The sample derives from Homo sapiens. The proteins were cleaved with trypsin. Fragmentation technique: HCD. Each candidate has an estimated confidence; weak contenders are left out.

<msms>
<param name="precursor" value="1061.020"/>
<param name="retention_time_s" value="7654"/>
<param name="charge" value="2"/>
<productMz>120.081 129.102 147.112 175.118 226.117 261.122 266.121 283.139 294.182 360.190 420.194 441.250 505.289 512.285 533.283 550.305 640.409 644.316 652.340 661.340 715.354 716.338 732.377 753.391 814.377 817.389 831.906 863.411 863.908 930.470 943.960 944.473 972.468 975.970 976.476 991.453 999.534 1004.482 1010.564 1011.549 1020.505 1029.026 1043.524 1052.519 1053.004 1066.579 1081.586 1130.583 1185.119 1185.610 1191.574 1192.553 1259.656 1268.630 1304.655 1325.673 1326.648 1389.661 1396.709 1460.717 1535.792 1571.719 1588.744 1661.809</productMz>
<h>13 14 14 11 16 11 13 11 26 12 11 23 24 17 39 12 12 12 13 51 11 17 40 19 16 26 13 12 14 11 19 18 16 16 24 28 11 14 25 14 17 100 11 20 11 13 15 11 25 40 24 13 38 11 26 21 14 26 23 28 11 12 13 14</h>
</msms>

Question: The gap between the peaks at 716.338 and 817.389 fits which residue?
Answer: A difference of 101.051 is observed; it matches threonine (T), residue mass 101.048.

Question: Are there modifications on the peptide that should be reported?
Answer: Yes. Present: oxidation on M16.

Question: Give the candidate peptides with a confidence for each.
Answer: IGPQHQAGSDSLLTGM[+15.9949]AFFK (confident)

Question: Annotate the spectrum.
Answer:
120.081 → Imm-F
129.102 → y1-H2O
147.112 → y1
226.117 → internal-PQ
283.139 → internal-GPQ
294.182 → y2
441.250 → y3
505.289 → a5
512.285 → y4
533.283 → b5
644.316 → b6-NH3
652.340 → y6-CH4SO
661.340 → b6
715.354 → b7-NH3
716.338 → y6
732.377 → b7
753.391 → y7-CH4SO
817.389 → y7
831.906 → b17-H2O²⁺
863.411 → y16²⁺
863.908 → y16²⁺ isotope
930.470 → y8
975.970 → y18²⁺
976.476 → y18²⁺ isotope
991.453 → b10
1004.482 → y19²⁺
1029.026 → parent-CH4SO²⁺
1052.519 → parent-NH3²⁺
1130.583 → y10
1191.574 → b12
1304.655 → b13
1325.673 → y13-CH4SO
1389.661 → y13
1396.709 → y14-CH4SO
1460.717 → y14
1571.719 → y15-NH3
1588.744 → y15

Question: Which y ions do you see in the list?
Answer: y1, y2, y3, y4, y6, y7, y8, y10, y13, y14, y15, y16, y18 and y19.